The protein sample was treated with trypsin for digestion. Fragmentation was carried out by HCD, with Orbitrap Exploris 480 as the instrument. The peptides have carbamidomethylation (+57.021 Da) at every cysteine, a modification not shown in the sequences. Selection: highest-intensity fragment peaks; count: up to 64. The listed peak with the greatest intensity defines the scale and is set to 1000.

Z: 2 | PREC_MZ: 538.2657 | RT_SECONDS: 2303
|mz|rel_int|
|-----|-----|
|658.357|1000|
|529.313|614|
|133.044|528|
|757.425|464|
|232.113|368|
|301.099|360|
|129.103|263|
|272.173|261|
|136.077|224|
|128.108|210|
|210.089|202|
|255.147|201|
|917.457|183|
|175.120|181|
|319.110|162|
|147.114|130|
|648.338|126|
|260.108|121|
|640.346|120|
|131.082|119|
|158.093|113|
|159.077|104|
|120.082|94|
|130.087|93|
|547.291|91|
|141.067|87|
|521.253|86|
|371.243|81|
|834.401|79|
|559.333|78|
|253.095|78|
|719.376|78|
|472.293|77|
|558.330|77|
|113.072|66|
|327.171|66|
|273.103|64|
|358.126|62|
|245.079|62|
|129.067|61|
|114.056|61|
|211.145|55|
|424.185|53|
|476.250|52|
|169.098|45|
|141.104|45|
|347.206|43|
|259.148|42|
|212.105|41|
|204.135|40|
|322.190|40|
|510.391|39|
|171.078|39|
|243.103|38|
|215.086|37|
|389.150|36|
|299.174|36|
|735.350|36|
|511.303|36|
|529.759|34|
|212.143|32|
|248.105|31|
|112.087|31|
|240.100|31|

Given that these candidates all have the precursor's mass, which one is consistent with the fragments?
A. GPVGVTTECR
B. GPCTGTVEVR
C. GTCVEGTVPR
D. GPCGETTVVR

Option C, GTCVEGTVPR. b and y ions matched: 1 for A, 1 for B, 10 for C and 1 for D.

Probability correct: 0.99
What each peak is:
| m/z | ion |
|---|---|
| 112.087 | imm(R-17) |
| 131.082 | a2 |
| 133.044 | imm(C(cam)) |
| 141.067 | b2-18 |
| 158.093 | y1-17 |
| 159.077 | b2 |
| 175.120 | y1 |
| 232.113 | internal CV-28 |
| 255.147 | y2-17 |
| 260.108 | internal CV |
| 272.173 | y2 |
| 301.099 | b3-18 |
| 319.110 | b3 |
| 371.243 | y3 |
| 389.150 | internal CVE |
| 472.293 | y4 |
| 511.303 | y5-18 |
| 529.313 | y5 |
| 529.759 | precursor-17^2 |
| 640.346 | y6-18 |
| 658.357 | y6 |
| 757.425 | y7 |
| 917.457 | y8 |